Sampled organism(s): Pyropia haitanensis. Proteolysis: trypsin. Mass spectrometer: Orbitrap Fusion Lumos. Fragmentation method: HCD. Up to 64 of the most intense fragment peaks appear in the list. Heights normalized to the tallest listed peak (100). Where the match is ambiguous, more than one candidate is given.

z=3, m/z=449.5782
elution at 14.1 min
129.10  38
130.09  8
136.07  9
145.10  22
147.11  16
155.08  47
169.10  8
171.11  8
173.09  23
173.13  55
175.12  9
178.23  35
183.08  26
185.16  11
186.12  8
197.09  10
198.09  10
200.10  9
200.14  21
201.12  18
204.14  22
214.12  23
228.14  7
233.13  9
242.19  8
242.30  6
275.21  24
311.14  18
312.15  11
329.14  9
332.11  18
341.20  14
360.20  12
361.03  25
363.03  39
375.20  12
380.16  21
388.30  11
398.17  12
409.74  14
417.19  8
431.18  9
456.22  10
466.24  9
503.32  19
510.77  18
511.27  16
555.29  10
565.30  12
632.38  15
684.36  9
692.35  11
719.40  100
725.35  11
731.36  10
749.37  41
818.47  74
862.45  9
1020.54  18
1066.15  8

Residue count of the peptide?
12 residues.

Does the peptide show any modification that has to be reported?
No.

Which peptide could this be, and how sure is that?
EAQSIVSEDIKK (near certain, 99%)

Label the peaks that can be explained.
{"129.10": "y1-H2O", "130.09": "y1-NH3", "147.11": "y1", "173.09": "a2", "183.08": "b2-H2O", "275.21": "y2", "311.14": "b3-H2O", "329.14": "b3", "332.11": "internal-SED", "360.20": "y6++", "388.30": "y3", "398.17": "b4-H2O", "409.74": "y7++", "503.32": "y4", "565.30": "y10-NH3++", "719.40": "y6", "818.47": "y7"}

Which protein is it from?
ATP synthase subunit b', chloroplastic (atpG, M9PQX2), residues 98 to 109.